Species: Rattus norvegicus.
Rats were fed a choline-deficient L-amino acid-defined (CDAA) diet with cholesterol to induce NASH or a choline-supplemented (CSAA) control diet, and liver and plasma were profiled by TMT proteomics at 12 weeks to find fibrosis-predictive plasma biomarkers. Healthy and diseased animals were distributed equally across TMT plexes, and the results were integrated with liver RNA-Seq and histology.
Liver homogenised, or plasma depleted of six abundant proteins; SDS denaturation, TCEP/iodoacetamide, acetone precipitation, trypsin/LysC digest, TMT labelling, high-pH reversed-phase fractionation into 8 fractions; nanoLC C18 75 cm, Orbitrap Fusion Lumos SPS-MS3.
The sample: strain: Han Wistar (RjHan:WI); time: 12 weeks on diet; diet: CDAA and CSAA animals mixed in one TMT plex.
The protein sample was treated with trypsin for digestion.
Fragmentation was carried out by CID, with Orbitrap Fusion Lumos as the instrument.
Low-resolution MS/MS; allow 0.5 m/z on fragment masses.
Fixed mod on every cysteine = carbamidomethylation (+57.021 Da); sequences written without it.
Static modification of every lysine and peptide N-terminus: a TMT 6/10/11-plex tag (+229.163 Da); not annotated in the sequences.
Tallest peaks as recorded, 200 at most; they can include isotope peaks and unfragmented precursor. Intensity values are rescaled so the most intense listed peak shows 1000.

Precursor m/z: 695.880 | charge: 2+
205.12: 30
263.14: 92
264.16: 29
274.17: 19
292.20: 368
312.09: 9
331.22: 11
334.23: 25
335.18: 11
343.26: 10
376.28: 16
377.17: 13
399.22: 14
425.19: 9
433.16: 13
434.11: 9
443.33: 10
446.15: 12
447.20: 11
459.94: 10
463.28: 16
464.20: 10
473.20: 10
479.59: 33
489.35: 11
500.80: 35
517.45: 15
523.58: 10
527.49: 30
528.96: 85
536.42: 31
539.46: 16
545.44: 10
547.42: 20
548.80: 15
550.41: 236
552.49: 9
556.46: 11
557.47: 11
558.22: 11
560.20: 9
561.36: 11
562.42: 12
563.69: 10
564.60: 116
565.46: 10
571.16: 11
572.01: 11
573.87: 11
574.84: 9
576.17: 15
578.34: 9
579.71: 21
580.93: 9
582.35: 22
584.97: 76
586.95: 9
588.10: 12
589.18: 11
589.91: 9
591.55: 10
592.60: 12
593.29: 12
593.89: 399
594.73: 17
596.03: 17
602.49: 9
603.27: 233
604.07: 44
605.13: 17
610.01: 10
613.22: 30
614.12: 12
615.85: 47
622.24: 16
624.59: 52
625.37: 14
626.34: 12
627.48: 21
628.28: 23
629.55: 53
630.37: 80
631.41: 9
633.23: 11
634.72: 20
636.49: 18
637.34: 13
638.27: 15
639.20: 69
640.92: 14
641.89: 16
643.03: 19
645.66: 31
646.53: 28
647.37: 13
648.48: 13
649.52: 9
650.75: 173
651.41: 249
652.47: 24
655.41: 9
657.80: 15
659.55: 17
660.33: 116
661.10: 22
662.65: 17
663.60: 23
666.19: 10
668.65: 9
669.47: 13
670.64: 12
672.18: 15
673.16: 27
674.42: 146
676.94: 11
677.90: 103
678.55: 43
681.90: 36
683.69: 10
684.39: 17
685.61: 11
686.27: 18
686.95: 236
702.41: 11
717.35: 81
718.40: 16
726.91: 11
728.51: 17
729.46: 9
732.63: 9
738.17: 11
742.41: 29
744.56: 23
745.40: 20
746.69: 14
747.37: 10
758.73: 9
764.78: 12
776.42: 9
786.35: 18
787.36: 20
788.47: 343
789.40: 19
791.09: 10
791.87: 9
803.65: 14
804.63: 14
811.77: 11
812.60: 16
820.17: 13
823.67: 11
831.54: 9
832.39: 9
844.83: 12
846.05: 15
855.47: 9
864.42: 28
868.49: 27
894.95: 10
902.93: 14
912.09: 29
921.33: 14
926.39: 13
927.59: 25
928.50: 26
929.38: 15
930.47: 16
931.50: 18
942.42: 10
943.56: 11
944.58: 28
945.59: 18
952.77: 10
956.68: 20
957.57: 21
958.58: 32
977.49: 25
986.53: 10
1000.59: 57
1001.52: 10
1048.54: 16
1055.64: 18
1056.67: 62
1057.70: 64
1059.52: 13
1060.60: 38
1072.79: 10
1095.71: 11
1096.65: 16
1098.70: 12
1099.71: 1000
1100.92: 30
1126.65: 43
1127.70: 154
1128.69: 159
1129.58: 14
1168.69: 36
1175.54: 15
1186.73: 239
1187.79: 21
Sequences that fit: {"LALFNPDVSW": "99%"}
Modified residues: only the fixed ones
Calculated mass: 1389.7495 Da
Backbone bonds with an ion: 7 of 9
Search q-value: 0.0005
Measured neutral mass: 1389.745 Da
Order taken from the database: L1-A2, P6-D7
Fragment assignments: 205.12 is y1 | 292.20 is y2 | 527.49 is b3 | 603.27 is y5 | 604.07 is y5 iso1 | 674.42 is b4 | 686.95 is parent-H2O++ | 717.35 is y6 | 718.40 is y6 iso1 | 788.47 is b5 | 789.40 is b5 iso1 | 864.42 is y7 | 868.49 is b6-NH3 | 977.49 is y8 | 1000.59 is b7 | 1001.52 is b7 iso1 | 1099.71 is b8 | 1168.69 is b9-H2O | 1186.73 is b9 | 1187.79 is b9 iso1